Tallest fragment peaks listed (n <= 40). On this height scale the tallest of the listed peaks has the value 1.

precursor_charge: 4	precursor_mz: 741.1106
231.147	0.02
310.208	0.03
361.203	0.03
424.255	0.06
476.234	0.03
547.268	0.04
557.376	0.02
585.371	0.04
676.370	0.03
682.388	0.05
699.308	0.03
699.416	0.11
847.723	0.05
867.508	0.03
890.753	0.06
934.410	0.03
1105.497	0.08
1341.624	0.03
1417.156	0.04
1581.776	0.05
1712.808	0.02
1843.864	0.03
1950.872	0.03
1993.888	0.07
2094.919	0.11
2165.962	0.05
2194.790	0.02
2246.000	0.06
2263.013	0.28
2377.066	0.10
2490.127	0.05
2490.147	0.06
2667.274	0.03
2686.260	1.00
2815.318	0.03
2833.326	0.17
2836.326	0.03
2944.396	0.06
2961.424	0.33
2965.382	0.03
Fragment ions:
* 361.203 = y3
* 476.234 = y4
* 547.268 = y5
* 1105.497 = y10
* 1341.624 = y12
* 1993.888 = y17
* 2094.919 = y18
* 2165.962 = y19
* 2263.013 = y20
* 2377.066 = y21
* 2490.147 = y22
* 2686.260 = y24
* 2833.326 = y25
* 1417.156 = y25^2
* 585.371 = b5
* 699.416 = b6
* 867.508 = b8
* 2815.318 = b25
* 2246.000 = y20-NH3
* 682.388 = b6-NH3
* 557.376 = a5
* 2961.424 = precursor
* 424.255 = internal PVLN
Proposed sequence: KFPVLNPATEEVIC[Carbamidomethyl]HVEEGDKADVDK with a sodium ion in place of a proton (+21.982 Da); the site is not settled
Probability: 0.90
Precursor neutral mass: 2960.413 Da

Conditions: Sample source (organism): Mus musculus. Sample conditions: material: sperm from caudal epididymis; time: 8 weeks old; multiplexed genotypes: Tmem232 knockout and wild type. Digestion: trypsin. Instrument for these spectra: timsTOF Pro. Multiply charged fragments may be listed at their singly charged m/z, since the data were charge-deconvoluted.